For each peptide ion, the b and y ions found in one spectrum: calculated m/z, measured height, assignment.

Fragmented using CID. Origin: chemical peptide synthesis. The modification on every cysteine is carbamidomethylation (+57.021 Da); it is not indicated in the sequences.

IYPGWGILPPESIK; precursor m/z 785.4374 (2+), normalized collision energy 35
    647.364:100 y12^2+
    670.377:20 y6
    900.498:12 b8
    953.567:6 y9
    617.308:3 b5
    1293.720:3 y12
    728.895:2 y13^2+
    573.324:1 y5
    896.545:1 y8

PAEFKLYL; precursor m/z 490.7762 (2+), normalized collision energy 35
    812.455:100 y6
    425.229:74 b7^2+
    883.492:52 y7
    683.413:51 y5
    295.165:42 y2
    169.097:39 b2
    686.387:38 b6
    849.451:31 b7
    298.140:27 b3
    445.208:24 b4
    573.303:23 b5
    536.344:14 y4
    408.249:4 y3
    343.697:2 b6^2+
    406.731:2 y6^2+
    442.250:1 y7^2+

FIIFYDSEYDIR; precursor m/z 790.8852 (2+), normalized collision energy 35
    1060.458:100 y8
    1207.527:100 y9
    897.395:66 y7
    1320.611:53 y10
    660.809:47 y10^2+
    782.368:46 y6
    261.160:34 b2
    374.244:26 b3
    684.376:25 b5
    566.293:23 y4
    521.312:17 b4
    1015.477:13 b8
    1293.567:13 b10
    288.203:12 y2
    403.230:11 y3
    695.336:11 y5
    1178.540:10 b9
    1406.651:9 b11
    799.403:4 b6
    886.435:4 b7
    604.267:3 y9^2+
    717.351:1 y11^2+

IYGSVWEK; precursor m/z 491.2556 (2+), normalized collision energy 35
    705.357:100 y6
    706.356:46 b6
    277.155:29 b2
    868.420:17 y7
    462.235:3 y3
    648.335:3 y5
    334.176:2 b3
    434.714:2 y7^2+
    561.303:2 y4
    276.155:1 y2
    835.398:1 b7

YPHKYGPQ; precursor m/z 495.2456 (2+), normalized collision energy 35
    365.188:100 y6^2+
    413.714:12 y7^2+
    729.368:7 y6
    422.211:4 b7^2+
    592.309:4 y5
    464.214:3 y4
    261.123:2 b2
    398.182:2 b3
    746.362:1 b6

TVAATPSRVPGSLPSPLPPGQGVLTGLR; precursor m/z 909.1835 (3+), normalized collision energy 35
    547.819:100 y11^2+
    744.930:83 y15^2+
    1094.632:60 y11
    1141.653:49 y23^2+
    1237.690:42 b13
    816.459:39 b17^2+
    652.888:31 y13^2+
    883.500:18 b9
    1263.214:15 y26^2+
    1631.911:13 b17
    922.025:11 y19^2+
    1421.775:11 b15
    1304.769:10 y13
    1488.853:10 y15
    1192.176:9 y24^2+
    619.349:8 b13^2+
    801.472:8 y16^2+
    997.579:8 y10
    711.391:7 b15^2+
    715.446:5 y7
    864.986:5 b18^2+
    1227.695:5 y25^2+
    499.293:4 y10^2+
    843.505:4 y8
    1006.052:4 b21^2+
    1124.606:4 b12
    1276.216:4 b27^2+
    444.245:3 b5
    559.356:3 y5
    759.917:3 b16^2+
    844.988:3 y17^2+
    1084.097:3 b23^2+
    1219.674:3 b26^2+
    446.272:2 y4
    658.425:2 y6
    667.875:2 b14^2+
    784.431:2 b8
    900.526:2 y9
    971.560:2 y20^2+
    1037.574:2 b11
    1191.163:2 b25^2+
    1207.716:2 y12
    1391.801:2 y14
    345.224:1 y3
    562.807:1 b12^2+
    1093.126:1 y22^2+

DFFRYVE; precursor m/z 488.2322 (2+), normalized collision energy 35
    828.404:100 b6
    713.362:69 y5
    414.706:50 b6^2+
    263.103:26 b2
    148.060:21 y1
    566.272:18 b4
    729.336:12 b5
    410.171:8 b3
    247.129:6 y2
    365.171:4 b5^2+
    357.184:3 y5^2+
    430.719:2 y6^2+

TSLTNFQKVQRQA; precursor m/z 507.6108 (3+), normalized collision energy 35
    666.873:100 y11^2+
    610.331:32 y10^2+
    710.389:16 y12^2+
    559.807:13 y9^2+
    189.087:6 b2
    601.342:4 y5
    365.222:3 y6^2+
    429.251:3 y7^2+
    374.215:2 y3
    403.219:2 b4
    502.273:2 y4
    664.330:2 b6
    716.389:2 b12^2+
    729.437:1 y6

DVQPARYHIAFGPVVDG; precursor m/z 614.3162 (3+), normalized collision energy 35
    825.941:100 b15^2+
    776.407:74 b14^2+
    576.301:16 b10^2+
    191.066:8 y2
    678.346:8 b12^2+
    215.103:6 b2
    649.836:6 b11^2+
    883.455:6 b16^2+
    290.135:5 y3
    749.894:5 y14^2+
    543.277:4 y6
    511.251:3 b5
    540.783:3 b9^2+
    587.798:3 y11^2+
    690.346:3 y7
    813.923:3 y15^2+
    440.214:1 b4
    486.256:1 y5
    726.873:1 b13^2+

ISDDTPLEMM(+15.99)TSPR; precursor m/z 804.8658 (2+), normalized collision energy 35
    1077.507:100 y9
    738.327:26 y6
    532.225:20 b5
    867.370:18 y7
    539.257:10 y9^2+
    607.287:10 y5
    871.404:9 b8
    1178.554:8 y10
    460.251:7 y4
    704.808:7 y12^2+
    272.172:6 y2
    359.204:6 y3
    742.362:6 b7
    748.324:6 y13^2+
    1149.480:6 b10
    431.177:5 b4
    980.454:5 y8
    1002.445:5 b9
    1337.560:5 b12
    589.781:4 y10^2+
    1250.528:4 b11
    1293.581:3 y11
    1408.608:3 y12
    629.278:2 b6
    316.150:1 b3

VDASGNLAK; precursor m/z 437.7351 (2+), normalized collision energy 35
    660.367:100 y7
    215.103:49 b2
    502.298:30 y5
    589.330:30 y6
    775.394:19 y8
    286.140:13 b3
    373.172:6 b4
    331.234:5 y3
    218.150:4 y2
    147.113:3 y1
    728.357:3 b8
    388.201:2 y8^2+
    430.193:2 b5
    445.277:2 y4
    657.320:2 b7

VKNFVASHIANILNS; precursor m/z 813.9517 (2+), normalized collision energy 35
    704.409:100 b13^2+
    761.430:83 b14^2+
    647.867:51 b12^2+
    1294.727:29 b12
    1067.600:18 b10
    996.562:15 b9
    1039.553:12 y10
    1181.643:9 b11
    588.350:8 b5
    591.325:8 b11^2+
    746.420:8 b7
    659.388:7 b6
    968.516:7 y9
    1407.811:7 b13
    631.341:6 y6
    700.370:6 y13^2+
    744.425:6 y7
    883.478:6 b8
    1399.733:6 y13
    446.261:5 y4
    881.484:5 y8
    333.177:4 y3
    560.304:4 y5
    1138.621:4 y11
    764.418:3 y14^2+
    342.214:2 b3
    441.246:2 y8^2+
    489.282:2 b4
    498.785:2 b9^2+
    534.303:2 b10^2+
    643.349:2 y12^2+
    442.243:1 b8^2+
    520.280:1 y10^2+